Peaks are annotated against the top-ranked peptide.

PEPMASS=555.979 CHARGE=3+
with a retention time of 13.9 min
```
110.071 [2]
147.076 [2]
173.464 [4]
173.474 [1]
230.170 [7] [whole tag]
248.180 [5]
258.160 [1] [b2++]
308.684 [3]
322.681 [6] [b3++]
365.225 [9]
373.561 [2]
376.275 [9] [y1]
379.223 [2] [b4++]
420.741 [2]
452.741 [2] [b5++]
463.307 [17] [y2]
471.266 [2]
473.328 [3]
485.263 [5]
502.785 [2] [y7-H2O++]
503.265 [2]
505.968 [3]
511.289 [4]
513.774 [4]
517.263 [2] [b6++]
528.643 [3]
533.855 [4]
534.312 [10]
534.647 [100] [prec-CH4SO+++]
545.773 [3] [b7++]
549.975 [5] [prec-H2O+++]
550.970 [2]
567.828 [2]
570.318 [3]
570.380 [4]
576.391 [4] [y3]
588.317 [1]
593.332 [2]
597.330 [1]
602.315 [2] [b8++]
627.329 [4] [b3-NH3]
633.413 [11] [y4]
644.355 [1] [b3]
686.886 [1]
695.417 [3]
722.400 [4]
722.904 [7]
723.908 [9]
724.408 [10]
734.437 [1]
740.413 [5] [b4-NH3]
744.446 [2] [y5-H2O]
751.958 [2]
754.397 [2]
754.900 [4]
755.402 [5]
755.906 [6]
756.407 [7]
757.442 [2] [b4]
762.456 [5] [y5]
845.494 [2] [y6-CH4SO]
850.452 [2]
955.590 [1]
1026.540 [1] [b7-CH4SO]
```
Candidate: (tmt)-REEIM(ox)EGLSK(tmt), probability 99%
Modifications: a TMT 6/10/11-plex tag on the N-terminus, oxidation on M5 and a TMT 6/10/11-plex tag on K10
Molecular formula: C65[13C]8H126N16[15N]2O23S
Intensity explained: 57%
Protein match: glutamine--fructose-6-phosphate transaminase (isomerizing) (CTHT_0003740, G0RZP9)
Taxon: Chaetomium thermophilum
Measured neutral mass: 1664.915 Da

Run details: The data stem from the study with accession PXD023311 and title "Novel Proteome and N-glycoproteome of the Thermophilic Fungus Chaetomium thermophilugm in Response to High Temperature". The sample comes from Thermochaetoides thermophila. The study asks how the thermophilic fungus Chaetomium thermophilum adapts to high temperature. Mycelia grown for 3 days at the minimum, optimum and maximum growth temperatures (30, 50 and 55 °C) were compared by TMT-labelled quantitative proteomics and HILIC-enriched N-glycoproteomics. The sample: strain: CGMCC 3.17990; material: mycelium; medium: CCM medium; time: 3 days growth; temperature: 30, 50 and 55 °C mixed in one TMT set; fraction: 15. Protease: trypsin. The measurements used Q Exactive Plus as the mass spectrometer and HCD for fragmentation.